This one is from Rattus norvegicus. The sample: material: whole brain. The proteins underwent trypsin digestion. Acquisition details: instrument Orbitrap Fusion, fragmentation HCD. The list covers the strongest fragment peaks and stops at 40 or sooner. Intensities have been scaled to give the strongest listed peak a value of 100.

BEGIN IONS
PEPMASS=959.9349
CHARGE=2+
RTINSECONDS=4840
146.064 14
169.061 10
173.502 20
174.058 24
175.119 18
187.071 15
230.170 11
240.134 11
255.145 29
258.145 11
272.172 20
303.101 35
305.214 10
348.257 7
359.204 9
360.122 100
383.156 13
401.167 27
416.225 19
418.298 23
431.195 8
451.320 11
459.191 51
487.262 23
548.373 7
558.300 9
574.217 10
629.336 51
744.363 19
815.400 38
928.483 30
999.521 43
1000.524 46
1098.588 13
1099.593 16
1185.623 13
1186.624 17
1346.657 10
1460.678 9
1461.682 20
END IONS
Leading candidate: [+42.0106]-MEGVDC[+57.0215]SVALADAAAGSPR
How sure: high
Chemical formula: C77H127N23O30S2
Error: -0.4 ppm
Protein match: Tubulin-specific chaperone C (Tbcc, M0R7S2)
Residues: 1-19
Taxon: Rattus norvegicus
Order taken from the database: none
Fragment ions:
- a1, 146.064
- internal EG-18, 169.061
- b1, 174.058
- y1, 175.119
- internal EG, 187.071
- internal SVA-18, 240.134
- y2-17, 255.145
- internal SVA, 258.145
- y2, 272.172
- b2, 303.101
- y3, 359.204
- b3, 360.122
- internal EGVD, 401.167
- y4, 416.225
- a4, 431.195
- b4, 459.191
- y5, 487.262
- y6, 558.300
- b5, 574.217
- y7, 629.336
- y8, 744.363
- y9, 815.400
- y10, 928.483
- y11, 999.521
- y11 isotope, 1000.524
- y12, 1098.588
- y12 isotope, 1099.593
- y13, 1185.623
- y13 isotope, 1186.624
- y15, 1460.678